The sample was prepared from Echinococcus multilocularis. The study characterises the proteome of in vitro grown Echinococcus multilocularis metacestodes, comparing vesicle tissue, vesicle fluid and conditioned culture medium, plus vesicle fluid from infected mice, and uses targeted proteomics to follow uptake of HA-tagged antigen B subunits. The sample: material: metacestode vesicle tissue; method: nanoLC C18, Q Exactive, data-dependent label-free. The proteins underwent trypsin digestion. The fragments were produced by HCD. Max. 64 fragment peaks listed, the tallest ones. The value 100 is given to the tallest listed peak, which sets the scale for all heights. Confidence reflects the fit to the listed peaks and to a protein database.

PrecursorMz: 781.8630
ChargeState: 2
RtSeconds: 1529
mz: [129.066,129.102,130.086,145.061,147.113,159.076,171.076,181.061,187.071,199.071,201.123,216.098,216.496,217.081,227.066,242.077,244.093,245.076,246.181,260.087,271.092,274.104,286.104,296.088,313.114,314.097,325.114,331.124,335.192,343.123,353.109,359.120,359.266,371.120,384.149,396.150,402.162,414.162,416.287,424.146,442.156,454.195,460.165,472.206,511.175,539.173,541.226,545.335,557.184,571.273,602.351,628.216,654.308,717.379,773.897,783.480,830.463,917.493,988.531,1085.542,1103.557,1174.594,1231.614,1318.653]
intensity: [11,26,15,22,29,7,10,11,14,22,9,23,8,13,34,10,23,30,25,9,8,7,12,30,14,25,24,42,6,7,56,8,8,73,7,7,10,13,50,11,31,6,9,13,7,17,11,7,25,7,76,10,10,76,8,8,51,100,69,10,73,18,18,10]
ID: EDSGADASIDGEGLVK, probability 99%
Bonds covered: 14 of 15; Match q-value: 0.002; From protein: Calnexin (EmuJ_000875100, A0A068YFY2); Residues: 23-38; Species: Echinococcus multilocularis; Precursor neutral mass: 1561.711 Da; Termini: one end was not made by the enzyme
Labelled peaks: y1 147.113 | y2 246.181 | y3 359.266 | y4 416.287 | y5 545.335 | y6 602.351 | y7 717.379 | y8 830.463 | y9 917.493 | y10 988.531 | y11 1103.557 | y12 1174.594 | y13 1231.614 | y14 1318.653 | b2 245.076 | b5 460.165 | y1-H2O 129.102 | y1-NH3 130.086 | y11-H2O 1085.542 | b2-H2O 227.066 | b3-H2O 314.097 | b4-H2O 371.120 | b5-H2O 442.156 | b6-H2O 557.184 | b7-H2O 628.216 | a2 217.081 | internal GA 129.066 | internal SG 145.061 | internal AS 159.076 | internal AD 187.071 | internal SI 201.123 | internal SGA 216.098 | internal DSG-H2O 242.077 | internal GAD 244.093 | internal DSG 260.087 | internal DAS 274.104 | internal DSGA 331.124 | internal DGEG 359.120